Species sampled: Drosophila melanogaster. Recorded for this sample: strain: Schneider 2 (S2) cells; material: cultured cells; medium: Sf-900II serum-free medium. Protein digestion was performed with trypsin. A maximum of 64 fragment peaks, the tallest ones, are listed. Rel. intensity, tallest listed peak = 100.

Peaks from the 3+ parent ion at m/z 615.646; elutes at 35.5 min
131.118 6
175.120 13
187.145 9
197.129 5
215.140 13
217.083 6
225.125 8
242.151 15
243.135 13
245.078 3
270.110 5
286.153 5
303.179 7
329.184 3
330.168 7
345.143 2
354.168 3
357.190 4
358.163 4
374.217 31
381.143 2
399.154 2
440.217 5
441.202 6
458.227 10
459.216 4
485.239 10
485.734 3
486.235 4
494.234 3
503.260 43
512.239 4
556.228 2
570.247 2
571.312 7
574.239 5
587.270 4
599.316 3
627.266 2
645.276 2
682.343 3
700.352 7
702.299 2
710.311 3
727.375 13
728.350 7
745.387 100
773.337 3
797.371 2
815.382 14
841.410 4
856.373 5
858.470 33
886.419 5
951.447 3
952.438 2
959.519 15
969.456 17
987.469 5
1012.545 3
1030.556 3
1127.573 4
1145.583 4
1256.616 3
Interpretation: IQSELEDATIELEAQR, firm
PTMs: none; Elemental formula: C77H129N21O31; Calculated monoisotopic mass: 1843.9163 Da; Matched intensity: 84%; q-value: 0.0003; Protein's organism: Drosophila melanogaster
Peak labels: y1 at 175.120, internal TI-28 at 187.145, internal TI-18 at 197.129, internal TI at 215.140, internal SE at 217.083, b2-17 at 225.125, b2 at 242.151, internal EL at 243.135, internal ED at 245.078, y2-17 at 286.153, y2 at 303.179, b3 at 329.184, internal SEL at 330.168, internal QSE at 345.143, y3-17 at 357.190, internal LED at 358.163, y3 at 374.217, b4-18 at 440.217, b4-17 at 441.202, b4 at 458.227, y4-17 at 486.235, y4 at 503.260, b5 at 571.312, y5-17 at 599.316, b6-18 at 682.343, b6 at 700.352, y6-18 at 727.375, y6 at 745.387, b7-18 at 797.371, b7 at 815.382, y7 at 858.470, b8 at 886.419, y8 at 959.519, b9-18 at 969.456, b9 at 987.469, y9-18 at 1012.545, y9 at 1030.556, y10-18 at 1127.573, y10 at 1145.583, y11-18 at 1256.616